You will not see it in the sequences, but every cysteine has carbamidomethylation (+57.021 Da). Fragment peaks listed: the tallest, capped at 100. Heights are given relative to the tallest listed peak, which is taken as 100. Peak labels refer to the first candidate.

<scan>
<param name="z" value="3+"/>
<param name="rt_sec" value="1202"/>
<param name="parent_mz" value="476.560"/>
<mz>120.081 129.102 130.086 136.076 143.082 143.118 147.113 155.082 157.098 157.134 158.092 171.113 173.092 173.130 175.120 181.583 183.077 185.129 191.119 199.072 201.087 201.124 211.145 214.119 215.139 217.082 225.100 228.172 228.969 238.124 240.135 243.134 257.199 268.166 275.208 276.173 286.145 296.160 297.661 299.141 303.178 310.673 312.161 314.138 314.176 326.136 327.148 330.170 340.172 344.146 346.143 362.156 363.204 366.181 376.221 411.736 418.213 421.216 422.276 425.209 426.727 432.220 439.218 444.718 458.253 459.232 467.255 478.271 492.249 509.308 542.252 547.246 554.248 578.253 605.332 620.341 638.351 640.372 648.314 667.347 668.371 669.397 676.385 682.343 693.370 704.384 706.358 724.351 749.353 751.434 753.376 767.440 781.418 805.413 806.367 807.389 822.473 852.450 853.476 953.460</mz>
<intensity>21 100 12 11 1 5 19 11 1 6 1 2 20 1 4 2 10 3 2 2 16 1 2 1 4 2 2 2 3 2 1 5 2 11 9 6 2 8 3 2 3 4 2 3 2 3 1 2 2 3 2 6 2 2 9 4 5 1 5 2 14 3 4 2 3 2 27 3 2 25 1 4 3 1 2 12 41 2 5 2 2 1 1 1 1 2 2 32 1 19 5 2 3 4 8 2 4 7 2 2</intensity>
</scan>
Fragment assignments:
ion	m/z
imm F	120.081
y1-NH3	158.092
y1	175.120
b3++	181.583
b2	225.100
b4++	238.124
y2	303.178
b6++	340.172
b3-H2O	344.146
b3	362.156
y3	432.220
y4	547.246
b10-H2O++	554.248
y6	749.353
y7	806.367
Hits:
* HSHLFGTTDEQR	0.90
Matched intensity: 10%

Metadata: Sample details: organism: Metallosphaera javensis and Candidatus Micrarchaeota ARM-1; material: whole cells; treatment: co-culture with symbiont ARM-1. Digested with trypsin. Spectra were recorded on Orbitrap Exploris 480 using HCD fragmentation.